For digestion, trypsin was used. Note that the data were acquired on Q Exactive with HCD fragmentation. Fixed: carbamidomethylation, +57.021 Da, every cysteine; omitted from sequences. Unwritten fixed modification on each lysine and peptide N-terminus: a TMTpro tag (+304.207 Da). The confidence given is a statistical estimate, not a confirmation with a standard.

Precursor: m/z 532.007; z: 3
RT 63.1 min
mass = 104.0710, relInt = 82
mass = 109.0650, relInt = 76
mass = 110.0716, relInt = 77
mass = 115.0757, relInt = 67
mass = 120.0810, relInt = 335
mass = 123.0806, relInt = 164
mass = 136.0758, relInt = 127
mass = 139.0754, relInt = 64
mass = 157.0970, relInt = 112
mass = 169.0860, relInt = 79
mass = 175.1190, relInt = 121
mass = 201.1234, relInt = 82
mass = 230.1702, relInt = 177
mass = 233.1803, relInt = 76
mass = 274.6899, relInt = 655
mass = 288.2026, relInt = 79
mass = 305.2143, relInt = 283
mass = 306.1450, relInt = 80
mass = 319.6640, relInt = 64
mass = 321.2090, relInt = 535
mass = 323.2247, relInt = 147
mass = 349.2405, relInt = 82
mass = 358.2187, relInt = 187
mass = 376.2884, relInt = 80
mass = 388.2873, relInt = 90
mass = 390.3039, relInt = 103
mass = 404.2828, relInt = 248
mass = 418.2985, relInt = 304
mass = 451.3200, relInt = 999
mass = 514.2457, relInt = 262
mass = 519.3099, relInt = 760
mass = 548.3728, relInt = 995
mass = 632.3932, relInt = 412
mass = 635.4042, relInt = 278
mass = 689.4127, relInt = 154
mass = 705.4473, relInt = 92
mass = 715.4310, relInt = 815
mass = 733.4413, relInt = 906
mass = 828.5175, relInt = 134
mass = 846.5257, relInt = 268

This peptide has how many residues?
The peptide has 9 residues.

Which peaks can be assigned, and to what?
201.1234 (LS internal); 274.6899 (y_2(2+)); 305.2143 (whole tag); 376.2884 (a_1); 404.2828 (b_1); 451.3200 (y_1); 519.3099 (b_2); 548.3728 (y_2); 632.3932 (b_3); 635.4042 (y_3); 705.4473 (a_4); 715.4310 (b_4-H2O); 733.4413 (b_4); 828.5175 (b_5-H2O); 846.5257 (b_5)

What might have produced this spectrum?
VDLTLLSPK
ID confidence: 0.99
Lower-ranked matches: nothing close

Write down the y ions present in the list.
y1, y2 and y3.

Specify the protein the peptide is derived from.
Isoform 4 of Microtubule-associated protein 4 (MAP4, P27816-4), residues 263 to 271.

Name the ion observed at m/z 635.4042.
The peak at m/z 635.4042 belongs to y_3, i.e. the last 3 residues (SPK), charge 1+.